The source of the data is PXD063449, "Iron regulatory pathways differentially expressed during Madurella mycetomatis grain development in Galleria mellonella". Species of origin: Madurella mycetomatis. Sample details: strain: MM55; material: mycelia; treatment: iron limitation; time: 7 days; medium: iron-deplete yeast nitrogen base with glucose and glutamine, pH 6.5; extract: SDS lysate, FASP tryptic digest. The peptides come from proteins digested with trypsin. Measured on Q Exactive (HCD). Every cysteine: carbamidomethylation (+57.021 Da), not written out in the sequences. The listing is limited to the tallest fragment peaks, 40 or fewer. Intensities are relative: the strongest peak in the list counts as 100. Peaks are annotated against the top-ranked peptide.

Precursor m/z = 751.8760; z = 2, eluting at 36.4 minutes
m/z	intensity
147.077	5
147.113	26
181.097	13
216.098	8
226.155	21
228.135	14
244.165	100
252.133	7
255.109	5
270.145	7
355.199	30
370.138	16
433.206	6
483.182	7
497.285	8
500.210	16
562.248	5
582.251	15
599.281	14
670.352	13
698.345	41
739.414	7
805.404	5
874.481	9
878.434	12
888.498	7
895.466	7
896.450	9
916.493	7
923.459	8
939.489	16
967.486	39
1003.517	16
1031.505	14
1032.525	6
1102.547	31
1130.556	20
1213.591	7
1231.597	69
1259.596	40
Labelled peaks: y1 at 147.113; y2 at 244.165; y7 at 805.404; b4 at 500.210; b5 at 599.281; b6 at 698.345; b8 at 896.450; b9 at 967.486; b10 at 1130.556; b11 at 1259.596; y2-H2O at 226.155; y3-H2O at 355.199; b4-NH3 at 483.182; b5-NH3 at 582.251; b8-H2O at 878.434; a6 at 670.352; a9 at 939.489; a10 at 1102.547; a11 at 1231.597; PTA-H2O internal at 252.133; PTA internal at 270.145; PTAY internal at 433.206; PTAYE internal at 562.248
Likeliest peptide: [Acetyl]-ADDRVVPTAYEPK
ID confidence: 0.99
PTMs: acetylation on the N-terminus | Elemental formula: C66H103N17O23 | Calculated monoisotopic mass: 1501.7413 Da | Share of listed intensity explained: 78% | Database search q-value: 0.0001 | Protein: Voltage-gated potassium channel subunit beta (MMYC01_203403, A0A175WAC4) | Residues: 2-14 | Order not shown by the fragments: A1-R4, P7-T8